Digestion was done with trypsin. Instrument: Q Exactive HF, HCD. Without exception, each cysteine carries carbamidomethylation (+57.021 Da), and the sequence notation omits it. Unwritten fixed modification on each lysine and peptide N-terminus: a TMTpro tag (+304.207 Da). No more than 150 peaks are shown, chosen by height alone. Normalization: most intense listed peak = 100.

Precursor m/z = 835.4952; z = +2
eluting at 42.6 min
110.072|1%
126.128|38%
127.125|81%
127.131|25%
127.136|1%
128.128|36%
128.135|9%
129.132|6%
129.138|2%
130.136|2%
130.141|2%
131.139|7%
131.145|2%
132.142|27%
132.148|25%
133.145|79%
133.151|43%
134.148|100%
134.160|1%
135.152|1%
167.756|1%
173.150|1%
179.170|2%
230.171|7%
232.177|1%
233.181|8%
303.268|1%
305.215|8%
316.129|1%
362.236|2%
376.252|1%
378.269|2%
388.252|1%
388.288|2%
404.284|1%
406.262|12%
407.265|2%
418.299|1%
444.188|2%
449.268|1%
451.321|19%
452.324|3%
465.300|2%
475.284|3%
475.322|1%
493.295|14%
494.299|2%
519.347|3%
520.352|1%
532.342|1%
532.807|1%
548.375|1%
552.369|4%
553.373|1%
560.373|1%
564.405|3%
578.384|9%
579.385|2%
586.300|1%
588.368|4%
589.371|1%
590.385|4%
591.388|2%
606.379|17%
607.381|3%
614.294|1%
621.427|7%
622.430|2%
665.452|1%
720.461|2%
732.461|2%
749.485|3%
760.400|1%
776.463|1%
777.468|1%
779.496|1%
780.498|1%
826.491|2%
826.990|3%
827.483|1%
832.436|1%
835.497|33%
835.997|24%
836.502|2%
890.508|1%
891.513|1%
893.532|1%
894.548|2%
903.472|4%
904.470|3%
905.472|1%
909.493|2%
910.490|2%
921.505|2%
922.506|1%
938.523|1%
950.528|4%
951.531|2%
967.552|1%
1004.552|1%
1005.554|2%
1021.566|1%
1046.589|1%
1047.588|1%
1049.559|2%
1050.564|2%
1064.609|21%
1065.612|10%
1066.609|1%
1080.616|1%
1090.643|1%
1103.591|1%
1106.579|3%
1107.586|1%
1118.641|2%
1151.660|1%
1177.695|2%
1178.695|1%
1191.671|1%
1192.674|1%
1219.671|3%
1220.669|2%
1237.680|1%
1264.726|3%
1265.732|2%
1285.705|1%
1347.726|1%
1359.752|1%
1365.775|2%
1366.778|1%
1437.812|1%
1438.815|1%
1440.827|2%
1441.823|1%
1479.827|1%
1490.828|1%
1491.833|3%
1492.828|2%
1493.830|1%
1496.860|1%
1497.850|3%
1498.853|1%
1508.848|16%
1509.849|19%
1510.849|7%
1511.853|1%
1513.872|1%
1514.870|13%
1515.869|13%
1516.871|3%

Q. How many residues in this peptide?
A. The peptide is 9 residues long.

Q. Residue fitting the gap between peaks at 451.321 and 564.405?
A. Measured gap 113.084 versus residue mass 113.084: a match to leucine or isoleucine (L/I).

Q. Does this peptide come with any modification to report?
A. Yes, it bears dioxidation on W5.

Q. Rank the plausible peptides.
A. {"TSLPW[Dioxidation]QGLK": "90%"}

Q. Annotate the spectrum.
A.
mz,ion
134.148,reporter ion
127.125,reporter ion
133.145,reporter ion
133.151,reporter ion
126.128,reporter ion
128.128,reporter ion
835.497,prec++
132.142,reporter ion
127.131,reporter ion
132.148,reporter ion
835.997,prec++ isotope
1064.609,y6
451.321,y1
606.379,b3
493.295,b2
406.262,b1
1065.612,y6 isotope
578.384,a3
128.135,reporter ion
305.215,whole tag
621.427,y3
131.139,reporter ion
129.132,reporter ion
588.368,b3-H2O
950.528,y5-NH3
1219.671,b8
607.381,b3 isotope
1264.726,y8
749.485,y4
452.324,y1 isotope
826.990,prec-H2O++ isotope
564.405,y2
475.284,b2-H2O
1106.579,b7
1049.559,b6
1177.695,y7
131.145,reporter ion
921.505,b5
732.461,y4-NH3
1220.669,b8 isotope
129.138,reporter ion
1265.732,y8 isotope
836.502,prec++ 2nd isotope
130.136,reporter ion
444.188,internal PW[Dioxidation]Q
826.491,prec-H2O++
494.299,b2 isotope
622.430,y3 isotope
378.269,a1
407.265,b1 isotope
579.385,a3 isotope
951.531,y5-NH3 isotope
465.300,a2
1050.564,b6 isotope
130.141,reporter ion
1107.586,b7 isotope
316.129,internal PW[Dioxidation]
614.294,internal PW[Dioxidation]QGL
1191.671,a8
1066.609,y6 2nd isotope
922.506,b5 isotope
967.552,y5
1047.588,y6-NH3
1021.566,a6
135.152,reporter ion
589.371,b3-H2O isotope
532.807,y6++
127.136,reporter ion
1178.695,y7 isotope
134.160,reporter ion
1192.674,a8 isotope

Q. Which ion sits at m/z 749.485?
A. At m/z 749.485 the ion is y4, which denotes the last 4 residues (QGLK), charge 1+.